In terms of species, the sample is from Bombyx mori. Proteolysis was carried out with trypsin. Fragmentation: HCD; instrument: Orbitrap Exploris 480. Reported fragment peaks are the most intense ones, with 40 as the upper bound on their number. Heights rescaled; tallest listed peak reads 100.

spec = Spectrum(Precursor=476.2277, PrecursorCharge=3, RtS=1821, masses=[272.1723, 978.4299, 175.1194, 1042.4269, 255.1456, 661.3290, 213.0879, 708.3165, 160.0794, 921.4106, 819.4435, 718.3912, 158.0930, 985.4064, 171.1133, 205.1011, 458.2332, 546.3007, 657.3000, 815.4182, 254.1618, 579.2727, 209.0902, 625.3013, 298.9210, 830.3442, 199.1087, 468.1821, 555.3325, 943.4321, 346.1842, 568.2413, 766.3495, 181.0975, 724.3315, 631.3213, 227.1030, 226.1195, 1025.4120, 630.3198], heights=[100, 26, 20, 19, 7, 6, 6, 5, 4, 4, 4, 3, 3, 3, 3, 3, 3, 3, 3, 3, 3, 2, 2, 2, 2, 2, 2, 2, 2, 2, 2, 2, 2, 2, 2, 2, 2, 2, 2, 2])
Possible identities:
#1 IGNM[Oxidation]RPEEPDPR (probable)
Calculated mass: 1425.6671 Da
Error: -4.1 ppm
Matched intensity: 57%
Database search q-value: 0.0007
Neutral mass: 1425.661 Da
What each peak is: y1-NH3 (158.0930); b2 (171.1133); y1 (175.1194); int. PE-CO (199.1087); int. PD (213.0879); int. PE (227.1030); y2-H2O (254.1618); y2-NH3 (255.1456); y2 (272.1723); y11-CH4SO(2+) (625.3013); y11(2+) (657.3000); y6-H2O (724.3315); b8 (943.4321)